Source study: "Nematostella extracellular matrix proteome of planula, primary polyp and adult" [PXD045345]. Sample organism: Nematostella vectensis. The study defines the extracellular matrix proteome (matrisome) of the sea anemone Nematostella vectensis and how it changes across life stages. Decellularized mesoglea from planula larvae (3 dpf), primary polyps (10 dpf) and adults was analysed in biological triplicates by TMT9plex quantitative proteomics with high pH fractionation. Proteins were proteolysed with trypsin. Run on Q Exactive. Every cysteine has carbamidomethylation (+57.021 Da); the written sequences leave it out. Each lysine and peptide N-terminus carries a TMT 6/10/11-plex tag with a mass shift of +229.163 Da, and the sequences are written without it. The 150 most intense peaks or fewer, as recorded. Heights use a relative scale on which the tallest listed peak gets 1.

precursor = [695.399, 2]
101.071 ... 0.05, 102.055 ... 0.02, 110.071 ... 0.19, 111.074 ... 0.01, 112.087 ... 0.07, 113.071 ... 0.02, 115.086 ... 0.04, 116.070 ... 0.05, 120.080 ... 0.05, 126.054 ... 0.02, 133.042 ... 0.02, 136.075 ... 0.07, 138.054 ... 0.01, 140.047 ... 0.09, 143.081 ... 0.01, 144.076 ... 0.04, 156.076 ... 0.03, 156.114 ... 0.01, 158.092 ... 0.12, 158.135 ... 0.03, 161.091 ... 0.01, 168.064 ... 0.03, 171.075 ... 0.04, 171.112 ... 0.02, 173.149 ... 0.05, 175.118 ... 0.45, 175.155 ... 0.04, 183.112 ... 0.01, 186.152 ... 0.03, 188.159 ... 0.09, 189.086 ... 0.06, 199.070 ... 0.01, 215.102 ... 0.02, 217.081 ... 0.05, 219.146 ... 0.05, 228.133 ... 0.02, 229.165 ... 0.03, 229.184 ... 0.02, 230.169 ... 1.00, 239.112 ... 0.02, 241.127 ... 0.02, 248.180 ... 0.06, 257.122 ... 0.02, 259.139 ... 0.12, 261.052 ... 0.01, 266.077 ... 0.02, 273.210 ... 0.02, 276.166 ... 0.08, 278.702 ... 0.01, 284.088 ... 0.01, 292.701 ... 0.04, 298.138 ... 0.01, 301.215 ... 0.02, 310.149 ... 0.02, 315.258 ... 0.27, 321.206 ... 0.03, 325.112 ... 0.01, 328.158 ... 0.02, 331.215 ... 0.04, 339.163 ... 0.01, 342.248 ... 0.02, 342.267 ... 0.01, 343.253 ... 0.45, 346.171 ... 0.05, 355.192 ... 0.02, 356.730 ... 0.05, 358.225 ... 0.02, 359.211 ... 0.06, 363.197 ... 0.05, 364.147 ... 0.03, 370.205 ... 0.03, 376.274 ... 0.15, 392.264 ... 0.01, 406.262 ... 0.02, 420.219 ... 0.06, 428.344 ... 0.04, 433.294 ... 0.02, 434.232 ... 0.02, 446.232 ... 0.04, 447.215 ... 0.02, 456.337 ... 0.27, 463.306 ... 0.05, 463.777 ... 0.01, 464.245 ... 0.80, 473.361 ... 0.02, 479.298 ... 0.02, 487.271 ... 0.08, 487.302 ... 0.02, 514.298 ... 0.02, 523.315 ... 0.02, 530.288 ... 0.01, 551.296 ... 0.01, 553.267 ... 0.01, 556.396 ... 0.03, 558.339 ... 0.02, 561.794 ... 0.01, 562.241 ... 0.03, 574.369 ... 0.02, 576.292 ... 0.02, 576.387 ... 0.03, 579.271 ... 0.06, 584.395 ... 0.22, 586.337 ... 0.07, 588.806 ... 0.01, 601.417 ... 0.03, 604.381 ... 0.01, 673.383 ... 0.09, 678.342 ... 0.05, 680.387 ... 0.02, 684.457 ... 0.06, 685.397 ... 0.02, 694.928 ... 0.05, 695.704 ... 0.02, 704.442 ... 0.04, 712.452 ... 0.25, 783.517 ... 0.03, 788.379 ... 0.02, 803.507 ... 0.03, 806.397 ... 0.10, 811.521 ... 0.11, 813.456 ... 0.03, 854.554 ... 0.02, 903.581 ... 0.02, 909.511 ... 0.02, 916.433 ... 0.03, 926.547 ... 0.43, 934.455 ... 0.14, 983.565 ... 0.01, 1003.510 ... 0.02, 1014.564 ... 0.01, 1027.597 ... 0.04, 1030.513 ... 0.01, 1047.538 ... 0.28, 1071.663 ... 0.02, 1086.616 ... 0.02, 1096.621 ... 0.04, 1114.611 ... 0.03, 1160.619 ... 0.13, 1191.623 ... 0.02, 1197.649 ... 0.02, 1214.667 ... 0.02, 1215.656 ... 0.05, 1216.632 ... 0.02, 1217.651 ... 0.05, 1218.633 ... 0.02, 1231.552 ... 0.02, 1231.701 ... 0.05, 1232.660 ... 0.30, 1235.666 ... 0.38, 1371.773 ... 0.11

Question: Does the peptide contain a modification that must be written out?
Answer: No, there is none to report.

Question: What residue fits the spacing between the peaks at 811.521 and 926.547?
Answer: The spacing of 115.026 matches aspartate (D), whose residue mass is 115.027.

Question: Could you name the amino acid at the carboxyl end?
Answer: Residue: arginine (R).

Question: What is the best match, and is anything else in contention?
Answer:
1) LLQQVDTSTR: firm

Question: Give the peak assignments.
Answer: y1 at 175.118, y2 at 276.166, y3 at 363.197, y4 at 464.245, y5 at 579.271, y6 at 678.342, y7 at 806.397, y8 at 934.455, y9 at 1047.538, b1 at 343.253, b2 at 456.337, b3 at 584.395, b4 at 712.452, b5 at 811.521, b6 at 926.547, b7 at 1027.597, y1-NH3 at 158.092, y2-NH3 at 259.139, y3-NH3 at 346.171, y4-H2O at 446.232, y4-NH3 at 447.215, y5-NH3 at 562.241, y7-H2O at 788.379, y9-NH3 at 1030.513, b8-H2O at 1096.621, a1 at 315.258, a2 at 428.344, a3 at 556.396, a4 at 684.457, internal TS-CO at 161.091, internal TS-H2O at 171.075, internal TS at 189.086, internal DT-H2O at 199.070, internal VD at 215.102, internal DT at 217.081, internal QV at 228.133, internal QQ at 257.122, internal LQQ at 370.205, Imm-Q at 101.071, Imm-R-NH3 at 112.087, tag ion at 230.169